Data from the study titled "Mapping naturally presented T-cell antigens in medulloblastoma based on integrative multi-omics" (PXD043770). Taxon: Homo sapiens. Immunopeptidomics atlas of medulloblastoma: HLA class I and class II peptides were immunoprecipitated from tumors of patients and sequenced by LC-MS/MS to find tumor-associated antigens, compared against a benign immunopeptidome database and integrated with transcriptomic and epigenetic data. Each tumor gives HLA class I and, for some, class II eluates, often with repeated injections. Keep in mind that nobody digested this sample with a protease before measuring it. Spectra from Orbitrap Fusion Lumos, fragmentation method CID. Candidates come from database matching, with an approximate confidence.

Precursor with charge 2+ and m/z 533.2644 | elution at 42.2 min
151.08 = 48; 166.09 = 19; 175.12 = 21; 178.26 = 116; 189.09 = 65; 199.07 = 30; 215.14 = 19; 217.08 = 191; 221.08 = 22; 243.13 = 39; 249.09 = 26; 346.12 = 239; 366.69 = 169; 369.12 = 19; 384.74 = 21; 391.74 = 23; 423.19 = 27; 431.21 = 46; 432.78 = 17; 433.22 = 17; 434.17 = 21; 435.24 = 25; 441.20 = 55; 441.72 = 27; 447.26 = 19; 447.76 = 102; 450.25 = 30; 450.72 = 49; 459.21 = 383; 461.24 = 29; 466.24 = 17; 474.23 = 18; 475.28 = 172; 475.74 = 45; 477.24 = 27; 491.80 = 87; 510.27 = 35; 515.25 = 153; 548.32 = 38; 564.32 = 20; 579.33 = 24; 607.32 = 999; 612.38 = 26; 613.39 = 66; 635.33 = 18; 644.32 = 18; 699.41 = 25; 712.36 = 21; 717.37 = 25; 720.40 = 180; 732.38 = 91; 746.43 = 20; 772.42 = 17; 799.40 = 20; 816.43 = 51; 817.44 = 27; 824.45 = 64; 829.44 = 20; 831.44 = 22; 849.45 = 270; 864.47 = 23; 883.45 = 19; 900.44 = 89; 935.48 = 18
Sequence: SEELPRSTF
Conf.: 0.99
Mods: none
Theoretical neutral mass: 1064.5138 Da
Precursor error: +0.4 ppm
Matched intensity: 59%
Cleavages seen: 6 of 8
Source protein: Vinexin (SORBS3, O60504)
Residues: 201-209
Protein's organism: Homo sapiens
Precursor neutral mass: 1064.514 Da
Order taken from the database: S1-E2, S7-T8
Peak identities:
ion	m/z
y(1)	166.09
y(4)	510.27
y(5)	607.32
y(6)	720.40
y(7)	849.45
b(2)	217.08
b(3)	346.12
b(4)	459.21
b(6)	712.36
b(8)	900.44
b(8)++	450.72
y(7)-H2O	831.44
b(2)-H2O	199.07
b(4)-H2O	441.20
b(8)-H2O++	441.72
a(2)	189.09
a(4)	431.21
internal-EL-CO	215.14
internal-EL	243.13